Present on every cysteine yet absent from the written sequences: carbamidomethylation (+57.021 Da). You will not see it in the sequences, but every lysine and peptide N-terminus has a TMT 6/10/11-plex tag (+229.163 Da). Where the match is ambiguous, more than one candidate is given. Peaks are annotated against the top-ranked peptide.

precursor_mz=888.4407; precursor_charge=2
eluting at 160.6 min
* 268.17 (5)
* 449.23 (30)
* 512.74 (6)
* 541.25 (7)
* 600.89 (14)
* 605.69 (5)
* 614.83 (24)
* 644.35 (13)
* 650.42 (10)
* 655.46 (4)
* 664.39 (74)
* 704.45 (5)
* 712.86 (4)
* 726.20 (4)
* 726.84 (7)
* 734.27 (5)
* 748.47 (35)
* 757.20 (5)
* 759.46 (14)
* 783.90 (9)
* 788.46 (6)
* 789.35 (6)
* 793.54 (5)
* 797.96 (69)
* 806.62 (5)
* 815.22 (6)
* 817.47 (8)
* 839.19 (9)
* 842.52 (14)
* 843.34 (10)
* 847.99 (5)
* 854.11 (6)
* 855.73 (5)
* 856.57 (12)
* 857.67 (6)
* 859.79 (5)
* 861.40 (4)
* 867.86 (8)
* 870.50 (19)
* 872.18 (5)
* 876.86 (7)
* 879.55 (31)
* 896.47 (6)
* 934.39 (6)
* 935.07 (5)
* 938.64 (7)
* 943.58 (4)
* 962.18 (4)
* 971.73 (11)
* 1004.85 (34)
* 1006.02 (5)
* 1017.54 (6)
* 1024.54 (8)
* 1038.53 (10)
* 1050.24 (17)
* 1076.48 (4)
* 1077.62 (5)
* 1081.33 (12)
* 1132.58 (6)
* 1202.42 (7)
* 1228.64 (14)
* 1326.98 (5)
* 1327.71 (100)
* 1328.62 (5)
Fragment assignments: 449.23 is y_4 | 1017.54 is y_9 | 1132.58 is y_10 +D | 644.35 is b_4 | 759.46 is b_5 +D | 896.47 is b_6 +H | 1024.54 is b_7 +Q | 1228.64 is b_9 +GF | 614.83 is b_9^2 | 1327.71 is b_10 +V | 664.39 is b_10^2 | 748.47 is b_12^2 +PA | 797.96 is b_13^2 +V | 879.55 is precursor-H2O^2 | 1328.62 is b_10 isotope
Matches: {"VEADDHQGFVPAVY": "almost certain, 99%"}
Modifications: only the fixed ones
Precursor mass error: -3.4 ppm
Intensity explained: 53%
Backbone bonds with an ion: 8 of 13
Protein: Spectrin alpha chain, erythrocytic 1 (Spta1, D4A678)
Neutral mass: 1774.867 Da
Residues whose order the peaks leave open: V1-D4, G8-F9, P11-A12

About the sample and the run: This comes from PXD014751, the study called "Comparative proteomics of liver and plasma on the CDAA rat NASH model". The sample derives from Rattus norvegicus. Rats were fed a choline-deficient L-amino acid-defined (CDAA) diet with cholesterol to induce NASH or a choline-supplemented (CSAA) control diet, and liver and plasma were profiled by TMT proteomics at 12 weeks to find fibrosis-predictive plasma biomarkers. Healthy and diseased animals were distributed equally across TMT plexes, and the results were integrated with liver RNA-Seq and histology. Recorded for this sample: strain: Han Wistar (RjHan:WI); time: 12 weeks on diet; diet: CDAA and CSAA animals mixed in one TMT plex. Proteins were proteolysed with trypsin. Acquired on Orbitrap Fusion Lumos with CID. Low-resolution MS/MS; allow 0.5 m/z on fragment masses.